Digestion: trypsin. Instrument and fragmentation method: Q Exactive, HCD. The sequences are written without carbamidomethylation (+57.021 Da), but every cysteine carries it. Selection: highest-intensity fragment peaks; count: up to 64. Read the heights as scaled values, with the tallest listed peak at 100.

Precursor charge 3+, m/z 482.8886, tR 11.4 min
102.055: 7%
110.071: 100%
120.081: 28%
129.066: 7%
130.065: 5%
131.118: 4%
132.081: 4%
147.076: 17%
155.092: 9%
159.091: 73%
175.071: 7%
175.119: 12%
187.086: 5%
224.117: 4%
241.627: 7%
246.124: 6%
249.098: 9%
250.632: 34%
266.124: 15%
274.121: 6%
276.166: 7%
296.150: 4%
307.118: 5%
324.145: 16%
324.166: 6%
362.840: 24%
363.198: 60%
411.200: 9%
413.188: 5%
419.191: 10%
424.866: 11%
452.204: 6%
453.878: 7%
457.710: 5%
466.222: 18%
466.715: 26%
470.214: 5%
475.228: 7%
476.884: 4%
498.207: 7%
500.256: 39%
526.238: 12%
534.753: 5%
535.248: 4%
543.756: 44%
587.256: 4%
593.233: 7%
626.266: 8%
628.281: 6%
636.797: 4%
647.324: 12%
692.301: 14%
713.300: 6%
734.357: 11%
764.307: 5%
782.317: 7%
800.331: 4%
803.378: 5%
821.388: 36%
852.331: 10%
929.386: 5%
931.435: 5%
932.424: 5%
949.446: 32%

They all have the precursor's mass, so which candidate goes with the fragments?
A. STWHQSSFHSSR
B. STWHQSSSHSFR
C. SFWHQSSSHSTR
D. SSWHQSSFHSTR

D. Matched b and y ions by option: 1 for A, 1 for B, 5 for C and 19 for D.

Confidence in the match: 0.99
Fragment ions: 110.07 is Imm-H, 159.09 is Imm-W, 363.20 is y_3, 543.76 is y_9^2, 500.26 is y_4, 821.39 is y_7, 250.63 is y_4^2, 949.45 is y_8, 120.08 is Imm-F, 466.72 is y_8-NH3^2, 362.84 is y_9^3, 466.22 is y_8-H2O^2, 147.08 is a_2, 324.15 is int WH, 266.12 is int HQ, 647.32 is y_5, 175.12 is y_1, 734.36 is y_6, 424.87 is y_10^3, 411.20 is y_7^2, 626.27 is b_5, 782.32 is b_7-H2O, 241.63 is y_4-H2O^2, 276.17 is y_2, 475.23 is y_8^2, 498.21 is b_4, 175.07 is b_2, 453.88 is y_11^3, 713.30 is b_6, 324.17 is y_5^2, 628.28 is y_10-NH3^2, 452.20 is int WHQ, 534.75 is y_9-H2O^2, 932.42 is y_8-NH3, 929.39 is b_8-H2O, 931.44 is y_8-H2O, 470.21 is a_4, 803.38 is y_7-H2O, 636.80 is y_10^2, 476.88 is precursor-H2O^3, 800.33 is b_7, 296.15 is int WH-CO, 535.25 is y_9-NH3^2